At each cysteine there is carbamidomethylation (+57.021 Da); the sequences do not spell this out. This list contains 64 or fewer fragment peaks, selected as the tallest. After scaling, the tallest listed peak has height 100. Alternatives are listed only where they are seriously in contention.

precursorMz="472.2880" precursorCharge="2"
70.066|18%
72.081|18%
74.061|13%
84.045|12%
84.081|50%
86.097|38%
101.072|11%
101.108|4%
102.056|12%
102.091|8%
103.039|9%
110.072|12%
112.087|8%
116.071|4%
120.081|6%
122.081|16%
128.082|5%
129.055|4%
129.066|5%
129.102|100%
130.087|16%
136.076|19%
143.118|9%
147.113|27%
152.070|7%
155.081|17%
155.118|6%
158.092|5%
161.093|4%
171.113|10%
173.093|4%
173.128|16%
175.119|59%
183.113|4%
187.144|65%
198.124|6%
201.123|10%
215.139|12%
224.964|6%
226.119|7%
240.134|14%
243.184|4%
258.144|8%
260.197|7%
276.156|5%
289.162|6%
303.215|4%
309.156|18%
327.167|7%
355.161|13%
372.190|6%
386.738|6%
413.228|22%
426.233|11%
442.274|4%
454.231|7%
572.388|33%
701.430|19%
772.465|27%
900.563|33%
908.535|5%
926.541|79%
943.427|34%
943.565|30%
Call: [Carbamyl]-KAEVGLKR (prob. 0.90)
Formula: C40H74N14O12
Error: +0.4 ppm
Bonds covered: 5 of 7
Stretches of unproven order: V4-L6
Annotation: y1 (175.119), y2 (303.215), y5 (572.388), y6 (701.430), y7 (772.465), y7^2 (386.738), b3 (372.190), y1-NH3 (158.092), b2-NH3 (226.119), b3-NH3 (355.161), b4-NH3 (454.231), precursor (943.565), imm V (72.081), imm E-H2O (84.045), imm K-NH3 (84.081), imm L/I (86.097), imm K (101.108), imm E (102.056), imm R-NH3 (112.087)

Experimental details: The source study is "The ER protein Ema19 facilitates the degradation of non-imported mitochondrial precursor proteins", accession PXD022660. Species listed for the study: Chlamydomonas reinhardtii and Saccharomyces cerevisiae. Experimental condition: material: cell lysate; medium: full medium with 2% glucose; extract: GFP-Trap co-immunoprecipitation, on-bead tryptic digest. The peptides come from proteins digested with trypsin. The spectra were recorded on Q Exactive HF. The peak lists were processed by MaxQuant, which moves fragments of known charge to their 1+ m/z.